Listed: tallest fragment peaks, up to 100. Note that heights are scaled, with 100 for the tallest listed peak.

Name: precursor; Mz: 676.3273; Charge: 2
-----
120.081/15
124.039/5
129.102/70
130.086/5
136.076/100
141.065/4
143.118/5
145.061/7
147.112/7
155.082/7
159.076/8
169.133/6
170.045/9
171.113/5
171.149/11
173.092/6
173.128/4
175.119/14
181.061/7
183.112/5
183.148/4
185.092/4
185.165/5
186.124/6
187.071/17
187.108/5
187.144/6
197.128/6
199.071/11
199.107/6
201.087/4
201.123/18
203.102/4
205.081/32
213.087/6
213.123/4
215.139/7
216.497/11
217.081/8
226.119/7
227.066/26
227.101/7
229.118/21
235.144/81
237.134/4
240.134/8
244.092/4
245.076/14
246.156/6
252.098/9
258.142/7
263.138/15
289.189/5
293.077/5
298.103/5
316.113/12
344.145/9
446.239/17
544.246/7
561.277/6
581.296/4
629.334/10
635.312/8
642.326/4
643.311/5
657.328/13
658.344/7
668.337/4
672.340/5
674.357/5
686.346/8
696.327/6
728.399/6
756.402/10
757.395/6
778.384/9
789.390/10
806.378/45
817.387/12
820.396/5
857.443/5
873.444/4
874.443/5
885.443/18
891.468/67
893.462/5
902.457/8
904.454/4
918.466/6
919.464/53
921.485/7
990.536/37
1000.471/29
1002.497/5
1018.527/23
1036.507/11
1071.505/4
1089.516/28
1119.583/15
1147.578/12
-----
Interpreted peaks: y2 (205.081) | y8 (873.444) | y9 (1002.497) | y10 (1089.516) | b2 (263.138) | b5 (635.312) | b7 (806.378) | b8 (919.464) | b9 (1018.527) | b10 (1147.578) | y2-H2O (187.071) | y3-H2O (316.113) | y10-H2O (1071.505) | a2 (235.144) | a7 (778.384) | a8 (891.468) | a9 (990.536) | a10 (1119.583) | internal-VED (344.145) | imm. Y (136.076)
Possible sequences:
1) YVSERGNIVEDA, very high, 99%
PTMs: none; Theoretical neutral mass: 1350.6416 Da; Cleavages seen: 8 of 11; Precursor neutral mass: 1350.640 Da; Residues whose order the peaks leave open: Y1-V2, G6-N7, D11-A12

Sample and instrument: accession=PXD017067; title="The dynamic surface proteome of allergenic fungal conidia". Sample conditions: organism: Alternaria alternata; material: resting conidia. Proteins were cut into peptides with trypsin. Spectra from Q Exactive.